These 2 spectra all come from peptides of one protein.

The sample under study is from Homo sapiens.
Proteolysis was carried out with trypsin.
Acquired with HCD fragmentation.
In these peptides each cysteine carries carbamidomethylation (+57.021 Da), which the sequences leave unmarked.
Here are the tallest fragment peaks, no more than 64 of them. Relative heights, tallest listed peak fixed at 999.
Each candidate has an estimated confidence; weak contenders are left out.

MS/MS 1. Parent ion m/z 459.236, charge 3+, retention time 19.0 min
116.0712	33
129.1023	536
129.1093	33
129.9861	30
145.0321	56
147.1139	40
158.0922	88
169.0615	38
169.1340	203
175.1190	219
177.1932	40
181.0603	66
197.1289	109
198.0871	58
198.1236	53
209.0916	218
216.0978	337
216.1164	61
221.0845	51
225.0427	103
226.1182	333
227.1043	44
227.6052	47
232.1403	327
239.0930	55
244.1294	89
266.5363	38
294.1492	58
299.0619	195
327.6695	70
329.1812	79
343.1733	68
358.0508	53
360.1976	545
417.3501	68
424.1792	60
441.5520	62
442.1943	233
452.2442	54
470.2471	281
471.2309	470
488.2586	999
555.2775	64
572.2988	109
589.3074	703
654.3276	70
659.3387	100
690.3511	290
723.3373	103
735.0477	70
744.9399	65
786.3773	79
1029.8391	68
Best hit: DKSQLNTTQQGR
Estimated probability: 0.95
Not ruled out: none found
Ions assigned: y1-NH3 at 158.0922; y1 at 175.1190; internal SQ-H2O at 198.0871; internal SQ at 216.0978; b2-H2O at 226.1182; b2-NH3 at 227.1043; y2 at 232.1403; b2 at 244.1294; internal SQL at 329.1812; y3-NH3 at 343.1733; y3 at 360.1976; b4-NH3 at 442.1943; y4-H2O at 470.2471; y4-NH3 at 471.2309; y4 at 488.2586; b5-NH3 at 555.2775; b5 at 572.2988; y5 at 589.3074; y6 at 690.3511; y7-H2O at 786.3773

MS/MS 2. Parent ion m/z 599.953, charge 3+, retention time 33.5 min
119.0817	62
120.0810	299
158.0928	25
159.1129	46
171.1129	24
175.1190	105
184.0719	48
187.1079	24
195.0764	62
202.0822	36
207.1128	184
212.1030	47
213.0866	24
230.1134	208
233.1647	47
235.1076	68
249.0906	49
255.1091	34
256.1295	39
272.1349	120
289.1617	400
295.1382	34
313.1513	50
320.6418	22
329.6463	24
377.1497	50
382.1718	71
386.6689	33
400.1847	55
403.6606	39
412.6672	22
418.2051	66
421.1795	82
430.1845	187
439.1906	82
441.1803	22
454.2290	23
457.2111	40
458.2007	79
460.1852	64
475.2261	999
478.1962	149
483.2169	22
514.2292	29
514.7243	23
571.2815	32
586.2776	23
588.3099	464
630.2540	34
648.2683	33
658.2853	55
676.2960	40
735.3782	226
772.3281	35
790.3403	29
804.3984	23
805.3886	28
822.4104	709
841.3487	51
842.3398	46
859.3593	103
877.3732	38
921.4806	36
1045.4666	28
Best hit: TQM[Oxidation]TPTNSVSFLGENR
Estimated probability: 0.99
Not ruled out: none found
Ions assigned: imm(F) at 120.0810; y1-NH3 at 158.0928; internal SV-CO at 159.1129; internal LG at 171.1129; y1 at 175.1190; internal NS-H2O at 184.0719; internal SV at 187.1079; internal NS at 202.0822; internal SF-CO at 207.1128; b2-H2O at 212.1030; b2-NH3 at 213.0866; b2 at 230.1134; internal SF at 235.1076; internal M[Oxidation]T at 249.0906; y2-NH3 at 272.1349; y2 at 289.1617; b3-CH4SO at 313.1513; b3 at 377.1497; internal PTNS at 400.1847; y3 at 418.2051; y4-H2O at 457.2111; y4-NH3 at 458.2007; b4-H2O at 460.1852; y4 at 475.2261; b4 at 478.1962; y5-NH3 at 571.2815; y5 at 588.3099; b6-H2O at 658.2853; b6 at 676.2960; y6 at 735.3782; b7-H2O at 772.3281; b7 at 790.3403; y7-H2O at 804.3984; y7-NH3 at 805.3886; y7 at 822.4104; b8-H2O at 859.3593; b8 at 877.3732; y8 at 921.4806; b10-H2O at 1045.4666

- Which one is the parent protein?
  Aprataxin and PNK-like factor (APLF, Q8IW19).

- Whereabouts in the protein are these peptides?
  TQMTPTNSVSFLGENR (155-170), DKSQLNTTQQGR (222-233).

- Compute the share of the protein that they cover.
  covered=28; length=511 residues; coverage=5%